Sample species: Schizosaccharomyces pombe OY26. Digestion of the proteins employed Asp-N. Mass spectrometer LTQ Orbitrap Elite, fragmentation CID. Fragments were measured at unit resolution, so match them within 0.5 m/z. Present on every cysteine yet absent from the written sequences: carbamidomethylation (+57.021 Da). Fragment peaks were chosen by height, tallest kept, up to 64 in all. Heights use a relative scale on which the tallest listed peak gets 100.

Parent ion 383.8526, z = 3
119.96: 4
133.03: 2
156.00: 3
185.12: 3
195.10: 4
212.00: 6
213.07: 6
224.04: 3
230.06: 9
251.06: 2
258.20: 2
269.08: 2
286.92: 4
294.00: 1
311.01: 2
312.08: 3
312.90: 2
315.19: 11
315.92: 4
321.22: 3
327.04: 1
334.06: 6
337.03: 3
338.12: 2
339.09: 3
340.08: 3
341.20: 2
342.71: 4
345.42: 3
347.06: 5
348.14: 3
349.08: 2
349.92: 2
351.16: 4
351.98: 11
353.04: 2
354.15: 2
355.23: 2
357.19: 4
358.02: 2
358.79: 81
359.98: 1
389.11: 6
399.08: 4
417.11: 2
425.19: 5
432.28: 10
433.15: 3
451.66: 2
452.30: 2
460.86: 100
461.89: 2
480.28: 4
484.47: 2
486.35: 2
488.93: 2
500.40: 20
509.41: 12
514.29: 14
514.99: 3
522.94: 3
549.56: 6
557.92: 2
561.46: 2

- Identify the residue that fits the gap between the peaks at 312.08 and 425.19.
  Here the gap is 113.11, a match for leucine or isoleucine (L/I) with its residue mass of 113.08.

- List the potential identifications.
  DNGFSGFLRH - high, 99%

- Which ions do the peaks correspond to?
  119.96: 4 [imm. F]
133.03: 2 [?]
156.00: 3 [y1]
185.12: 3 [?]
195.10: 4 [?]
212.00: 6 [?]
213.07: 6 [?]
224.04: 3 [?]
230.06: 9 [b2]
251.06: 2 [?]
258.20: 2 [?]
269.08: 2 [?]
286.92: 4 [?]
294.00: 1 [?]
311.01: 2 [?]
312.08: 3 [y2]
312.90: 2 [?]
315.19: 11 [y5++]
315.92: 4 [?]
321.22: 3 [?]
327.04: 1 [?]
334.06: 6 [?]
337.03: 3 [?]
338.12: 2 [?]
339.09: 3 [?]
340.08: 3 [?]
341.20: 2 [?]
342.71: 4 [?]
345.42: 3 [?]
347.06: 5 [?]
348.14: 3 [?]
349.08: 2 [?]
349.92: 2 [?]
351.16: 4 [?]
351.98: 11 [?]
353.04: 2 [?]
354.15: 2 [?]
355.23: 2 [?]
357.19: 4 [?]
358.02: 2 [?]
358.79: 81 [y6++]
359.98: 1 [?]
389.11: 6 [?]
399.08: 4 [?]
417.11: 2 [?]
425.19: 5 [y3]
432.28: 10 [y7++]
433.15: 3 [?]
451.66: 2 [?]
452.30: 2 [?]
460.86: 100 [y8++]
461.89: 2 [?]
480.28: 4 [?]
484.47: 2 [?]
486.35: 2 [?]
488.93: 2 [?]
500.40: 20 [?]
509.41: 12 [?]
514.29: 14 [?]
514.99: 3 [?]
522.94: 3 [?]
549.56: 6 [?]
557.92: 2 [?]
561.46: 2 [?]

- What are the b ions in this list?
  b2.